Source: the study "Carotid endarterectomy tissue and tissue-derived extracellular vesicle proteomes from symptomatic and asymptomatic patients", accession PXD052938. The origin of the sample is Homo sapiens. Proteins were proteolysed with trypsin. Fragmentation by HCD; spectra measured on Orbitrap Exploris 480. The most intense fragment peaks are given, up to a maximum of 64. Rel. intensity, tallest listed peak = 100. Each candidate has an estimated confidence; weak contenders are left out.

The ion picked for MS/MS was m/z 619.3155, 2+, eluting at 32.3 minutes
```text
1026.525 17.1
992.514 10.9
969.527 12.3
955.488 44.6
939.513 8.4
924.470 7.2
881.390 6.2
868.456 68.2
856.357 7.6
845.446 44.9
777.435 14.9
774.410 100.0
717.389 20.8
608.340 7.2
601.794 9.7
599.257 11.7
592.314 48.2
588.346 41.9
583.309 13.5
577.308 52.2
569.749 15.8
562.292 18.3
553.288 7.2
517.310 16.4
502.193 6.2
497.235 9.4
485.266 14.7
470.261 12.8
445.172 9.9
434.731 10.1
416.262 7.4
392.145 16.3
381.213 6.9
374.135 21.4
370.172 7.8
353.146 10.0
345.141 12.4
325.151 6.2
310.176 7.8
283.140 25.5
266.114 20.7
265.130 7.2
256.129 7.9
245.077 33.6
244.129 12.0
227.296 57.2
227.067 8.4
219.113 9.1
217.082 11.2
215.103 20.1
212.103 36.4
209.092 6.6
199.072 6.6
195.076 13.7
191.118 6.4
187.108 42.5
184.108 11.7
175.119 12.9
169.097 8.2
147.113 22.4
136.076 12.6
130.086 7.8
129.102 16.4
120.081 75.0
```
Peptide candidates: {"NPASPYNLAYK": "99%"}
Modifications: none
Elemental formula: C57H84N14O17
Monoisotopic mass: 1236.6139 Da
Share of listed intensity explained: 31%
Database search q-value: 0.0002
From protein: Renin receptor (ATP6AP2, O75787)
Organism: Homo sapiens
Neutral mass: 1236.616 Da
Residues the ladder does not order: P5-Y6, N7-L8
Annotated peaks:
```text
1026.525 17.1 "y9"
992.514 10.9 "?"
969.527 12.3 "?"
955.488 44.6 "y8"
939.513 8.4 "?"
924.470 7.2 "?"
881.390 6.2 "?"
868.456 68.2 "y7"
856.357 7.6 "?"
845.446 44.9 "?"
777.435 14.9 "?"
774.410 100.0 "?"
717.389 20.8 "?"
608.340 7.2 "y5"
601.794 9.7 "?"
599.257 11.7 "?"
592.314 48.2 "?"
588.346 41.9 "?"
583.309 13.5 "?"
577.308 52.2 "?"
569.749 15.8 "?"
562.292 18.3 "y10++"
553.288 7.2 "y10-H2O++"
517.310 16.4 "?"
502.193 6.2 "?"
497.235 9.4 "?"
485.266 14.7 "?"
470.261 12.8 "?"
445.172 9.9 "?"
434.731 10.1 "y7++"
416.262 7.4 "?"
392.145 16.3 "?"
381.213 6.9 "y3"
374.135 21.4 "?"
370.172 7.8 "b4"
353.146 10.0 "b4-NH3"
345.141 12.4 "?"
325.151 6.2 "?"
310.176 7.8 "y2"
283.140 25.5 "b3"
266.114 20.7 "b3-NH3"
265.130 7.2 "b3-H2O"
256.129 7.9 "internal PAS"
245.077 33.6 "?"
244.129 12.0 "?"
227.296 57.2 "?"
227.067 8.4 "?"
219.113 9.1 "?"
217.082 11.2 "?"
215.103 20.1 "?"
212.103 36.4 "b2"
209.092 6.6 "?"
199.072 6.6 "?"
195.076 13.7 "b2-NH3"
191.118 6.4 "?"
187.108 42.5 "?"
184.108 11.7 "a2"
175.119 12.9 "?"
169.097 8.2 "?"
147.113 22.4 "y1"
136.076 12.6 "immonium Y"
130.086 7.8 "y1-NH3"
129.102 16.4 "y1-H2O"
120.081 75.0 "?"
```